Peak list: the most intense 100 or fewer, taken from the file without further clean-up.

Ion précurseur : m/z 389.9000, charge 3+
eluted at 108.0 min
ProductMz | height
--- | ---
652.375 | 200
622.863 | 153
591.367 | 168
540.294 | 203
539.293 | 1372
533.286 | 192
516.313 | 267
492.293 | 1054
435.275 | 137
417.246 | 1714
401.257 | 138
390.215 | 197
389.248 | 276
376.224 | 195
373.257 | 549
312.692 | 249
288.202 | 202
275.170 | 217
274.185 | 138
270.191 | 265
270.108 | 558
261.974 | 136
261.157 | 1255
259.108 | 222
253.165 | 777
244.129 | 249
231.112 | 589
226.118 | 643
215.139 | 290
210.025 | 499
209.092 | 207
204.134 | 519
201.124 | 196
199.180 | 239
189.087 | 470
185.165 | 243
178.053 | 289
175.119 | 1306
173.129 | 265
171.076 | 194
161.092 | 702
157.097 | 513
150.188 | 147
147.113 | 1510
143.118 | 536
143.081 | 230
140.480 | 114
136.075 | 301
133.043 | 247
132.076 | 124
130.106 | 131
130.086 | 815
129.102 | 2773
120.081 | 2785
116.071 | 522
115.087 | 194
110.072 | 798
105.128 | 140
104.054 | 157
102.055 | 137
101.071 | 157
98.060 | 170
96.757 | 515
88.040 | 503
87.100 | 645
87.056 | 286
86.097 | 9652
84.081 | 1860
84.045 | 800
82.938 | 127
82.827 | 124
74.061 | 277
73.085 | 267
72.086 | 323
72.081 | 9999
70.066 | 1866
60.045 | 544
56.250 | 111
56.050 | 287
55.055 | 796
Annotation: immonium P 70.066, immonium V 72.081, immonium V 13C 73.085, y1++ 74.061, immonium K-NH3 84.081, immonium L/I 86.097, immonium N 87.056, immonium L/I 13C 87.100, immonium D 88.040, y1-H2O 129.102, y1-NH3 130.086, y1-H2O 13C 130.106, y1 147.113, internal-VG 157.097, b3-H2O++ 175.119, y2-NH3 244.129, b2-NH3 253.165, y2 261.157, internal-PGD 270.108, b2 270.191, b7++ 376.224, y4 417.246, y5 516.313, b5 539.293, b5 13C 540.294, b6 652.375
Peptide call: LRPGDLVGVNK
Certainty: 0.99
Chemical formula: C51H90N16O15; Calculated monoisotopic mass: 1166.6772 Da; Precursor mass error: +0.9 ppm; Explained intensity: 67%; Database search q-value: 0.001; Protein: AAA+ ATPase domain-containing protein (TRIADDRAFT_49668, B3RLD8); Location: 110-120; Neutral mass: 1166.678 Da; Residues whose order the peaks leave open: L1-R2, P3-D5, G8-V9

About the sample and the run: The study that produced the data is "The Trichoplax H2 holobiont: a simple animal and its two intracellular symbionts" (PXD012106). This sample is of Trichoplax sp. H2 origin. FASP digestion of pooled Trichoplax (10 or 30 animals), 0.8-3 ug peptide, nanoLC 75 cm C18 column with 460 min gradient, Q Exactive Plus. Sample details: material: whole animals. For digestion, trypsin was used. Frag. method: HCD.